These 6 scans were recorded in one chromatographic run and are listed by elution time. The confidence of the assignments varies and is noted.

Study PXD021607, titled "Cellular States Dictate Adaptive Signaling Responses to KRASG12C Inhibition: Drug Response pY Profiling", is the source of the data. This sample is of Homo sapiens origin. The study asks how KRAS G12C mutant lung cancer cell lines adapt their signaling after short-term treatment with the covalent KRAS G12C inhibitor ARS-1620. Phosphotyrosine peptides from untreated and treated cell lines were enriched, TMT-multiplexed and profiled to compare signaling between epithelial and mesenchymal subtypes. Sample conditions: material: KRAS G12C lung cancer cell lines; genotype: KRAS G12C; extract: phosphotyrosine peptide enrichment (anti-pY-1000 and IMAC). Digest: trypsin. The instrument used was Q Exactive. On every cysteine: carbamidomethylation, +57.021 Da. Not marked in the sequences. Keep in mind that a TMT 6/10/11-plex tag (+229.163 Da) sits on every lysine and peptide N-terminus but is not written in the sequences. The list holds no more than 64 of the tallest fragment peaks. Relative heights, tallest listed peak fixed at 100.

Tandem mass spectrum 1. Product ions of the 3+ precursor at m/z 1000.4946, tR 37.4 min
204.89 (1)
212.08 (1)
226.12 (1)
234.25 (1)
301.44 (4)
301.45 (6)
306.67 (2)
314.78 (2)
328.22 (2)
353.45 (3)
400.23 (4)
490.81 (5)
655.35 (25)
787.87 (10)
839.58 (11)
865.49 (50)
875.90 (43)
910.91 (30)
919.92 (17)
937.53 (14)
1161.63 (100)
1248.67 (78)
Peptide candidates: {"M[Oxidation]KDCEY[Phospho]QQISPGAAPLPASPGAR selected as M+1": "60%", "something else": "40%"}
Peak identities:
204.89 (1) none
212.08 (1) none
226.12 (1) int. PGA
234.25 (1) none
301.44 (4) none
301.45 (6) none
306.67 (2) none
314.78 (2) none
328.22 (2) none
353.45 (3) none
400.23 (4) y4
490.81 (5) none
655.35 (25) y7
787.87 (10) none
839.58 (11) none
865.49 (50) y9
875.90 (43) b9^2
910.91 (30) none
919.92 (17) none
937.53 (14) none
1161.63 (100) y13
1248.67 (78) y14

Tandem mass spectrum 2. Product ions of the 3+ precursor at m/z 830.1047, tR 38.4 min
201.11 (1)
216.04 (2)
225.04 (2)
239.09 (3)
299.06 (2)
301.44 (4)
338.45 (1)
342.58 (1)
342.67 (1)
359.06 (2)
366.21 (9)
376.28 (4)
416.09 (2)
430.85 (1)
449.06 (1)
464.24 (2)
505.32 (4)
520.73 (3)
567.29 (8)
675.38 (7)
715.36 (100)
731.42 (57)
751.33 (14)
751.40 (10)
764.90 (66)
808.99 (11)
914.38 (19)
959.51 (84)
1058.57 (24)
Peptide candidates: {"VKEQY[Phospho]QDVPMPEEK selected as M+1": "90%"}
Molecular formula: C99[13C]12H179N21[15N]3O35PS | Calculated monoisotopic mass: 2486.2737 Da | Matched intensity: 79%
Peak identities:
201.11 (1) none
216.04 (2) immonium Y(ph)
225.04 (2) none
239.09 (3) none
299.06 (2) none
301.44 (4) none
338.45 (1) none
342.58 (1) none
342.67 (1) none
359.06 (2) none
366.21 (9) y4^2
376.28 (4) y1
416.09 (2) none
430.85 (1) none
449.06 (1) none
464.24 (2) none
505.32 (4) y2
520.73 (3) none
567.29 (8) none
675.38 (7) none
715.36 (100) b7^2
731.42 (57) y4
751.33 (14) none
751.40 (10) none
764.90 (66) b8^2
808.99 (11) none
914.38 (19) none
959.51 (84) y6
1058.57 (24) y7

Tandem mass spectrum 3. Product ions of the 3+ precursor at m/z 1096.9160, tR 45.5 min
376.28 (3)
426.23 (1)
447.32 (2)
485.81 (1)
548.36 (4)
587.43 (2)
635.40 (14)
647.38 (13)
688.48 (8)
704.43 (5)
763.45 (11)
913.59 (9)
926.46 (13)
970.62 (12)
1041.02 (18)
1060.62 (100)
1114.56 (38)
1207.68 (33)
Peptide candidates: {"KTPQGPPEIY[Phospho]SDTQFPSLQSTAK selected as M+1": "90%", "KTPQGPPEIYS[Phospho]DTQFPSLQSTAK selected as M+1": "5%"}
The site of the modification is ambiguous.
Molecular formula: C136[13C]12H235N31[15N]3O47P | Calculated monoisotopic mass: 3286.7095 Da | Matched intensity: 98%
Peak identities for the leading candidate:
376.28 (3) y1
426.23 (1) int. PSLQ
447.32 (2) y2
485.81 (1) b5^2
548.36 (4) y3
587.43 (2) b1
635.40 (14) y4
647.38 (13) b8^2
688.48 (8) b2
704.43 (5) none
763.45 (11) y5
913.59 (9) b4
926.46 (13) b12^2
970.62 (12) b5
1041.02 (18) b14^2
1060.62 (100) y8
1114.56 (38) b15^2
1207.68 (33) y9

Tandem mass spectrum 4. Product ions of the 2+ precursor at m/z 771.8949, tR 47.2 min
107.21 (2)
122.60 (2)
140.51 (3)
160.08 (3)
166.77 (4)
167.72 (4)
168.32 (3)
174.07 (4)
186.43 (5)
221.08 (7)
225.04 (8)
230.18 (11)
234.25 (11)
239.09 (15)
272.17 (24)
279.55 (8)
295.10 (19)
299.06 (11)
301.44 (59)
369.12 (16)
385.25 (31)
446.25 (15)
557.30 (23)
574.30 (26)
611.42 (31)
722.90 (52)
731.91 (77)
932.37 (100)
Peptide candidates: {"SEGAY[Phospho]DIILPR": "99%"}
Molecular formula: C63[13C]4H109N15[15N]O23P | Calculated monoisotopic mass: 1541.7694 Da | Matched intensity: 46%
Peak identities:
107.21 (2) none
122.60 (2) none
140.51 (3) none
160.08 (3) none
166.77 (4) none
167.72 (4) none
168.32 (3) none
174.07 (4) none
186.43 (5) none
221.08 (7) none
225.04 (8) none
230.18 (11) none
234.25 (11) none
239.09 (15) none
272.17 (24) y2
279.55 (8) none
295.10 (19) none
299.06 (11) none
301.44 (59) none
369.12 (16) none
385.25 (31) y3
446.25 (15) none
557.30 (23) none
574.30 (26) b4
611.42 (31) y5
722.90 (52) parent-H3PO4^2
731.91 (77) none
932.37 (100) b6

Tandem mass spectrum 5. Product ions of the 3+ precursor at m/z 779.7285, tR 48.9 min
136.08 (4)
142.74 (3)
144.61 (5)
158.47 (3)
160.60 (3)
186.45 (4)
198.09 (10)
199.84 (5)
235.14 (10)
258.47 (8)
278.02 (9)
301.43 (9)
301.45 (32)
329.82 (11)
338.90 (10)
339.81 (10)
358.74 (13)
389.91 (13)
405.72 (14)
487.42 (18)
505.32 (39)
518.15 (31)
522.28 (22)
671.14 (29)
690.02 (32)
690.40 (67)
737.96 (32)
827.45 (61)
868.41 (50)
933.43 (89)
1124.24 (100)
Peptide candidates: {"SYYAINTVYVY[Phospho]GQEK selected as M+1": "30%", "IQT[Phospho]ESHRVAGEDMLVWR selected as M+1": "15%", "IQTES[Phospho]HRVAGEDMLVWR selected as M+1": "10%", "something else": "45%"}
Peak identities for the leading candidate:
136.08 (4) immonium Y
142.74 (3) none
144.61 (5) none
158.47 (3) none
160.60 (3) none
186.45 (4) none
198.09 (10) none
199.84 (5) none
235.14 (10) none
258.47 (8) none
278.02 (9) none
301.43 (9) none
301.45 (32) none
329.82 (11) none
338.90 (10) none
339.81 (10) none
358.74 (13) none
389.91 (13) none
405.72 (14) none
487.42 (18) none
505.32 (39) y2
518.15 (31) none
522.28 (22) none
671.14 (29) none
690.02 (32) none
690.40 (67) y4
737.96 (32) none
827.45 (61) b5
868.41 (50) none
933.43 (89) y5
1124.24 (100) none

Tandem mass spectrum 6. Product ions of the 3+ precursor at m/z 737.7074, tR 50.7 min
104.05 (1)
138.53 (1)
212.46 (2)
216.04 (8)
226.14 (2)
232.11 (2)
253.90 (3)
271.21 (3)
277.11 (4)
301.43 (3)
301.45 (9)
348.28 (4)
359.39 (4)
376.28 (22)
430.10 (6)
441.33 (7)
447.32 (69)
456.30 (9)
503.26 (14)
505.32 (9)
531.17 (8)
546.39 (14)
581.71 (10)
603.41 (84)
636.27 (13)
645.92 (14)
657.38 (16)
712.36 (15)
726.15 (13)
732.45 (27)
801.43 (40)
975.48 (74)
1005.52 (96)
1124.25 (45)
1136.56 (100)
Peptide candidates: {"ELGQGSFGMVY[Phospho]EGVAK selected as M+1": "99%"}
Molecular formula: C90[13C]8H155N20[15N]2O31PS | Calculated monoisotopic mass: 2209.0896 Da | Matched intensity: 75%
Peak identities:
104.05 (1) immonium M
138.53 (1) none
212.46 (2) none
216.04 (8) immonium Y(ph)
226.14 (2) none
232.11 (2) none
253.90 (3) none
271.21 (3) none
277.11 (4) none
301.43 (3) none
301.45 (9) none
348.28 (4) none
359.39 (4) none
376.28 (22) y1
430.10 (6) int. Y[Phospho]EG
441.33 (7) none
447.32 (69) y2
456.30 (9) none
503.26 (14) none
505.32 (9) none
531.17 (8) int. GMVY[Phospho]
546.39 (14) y3
581.71 (10) none
603.41 (84) y4
636.27 (13) none
645.92 (14) none
657.38 (16) b4
712.36 (15) none
726.15 (13) none
732.45 (27) y5
801.43 (40) b6
975.48 (74) y6
1005.52 (96) b8
1124.25 (45) none
1136.56 (100) b9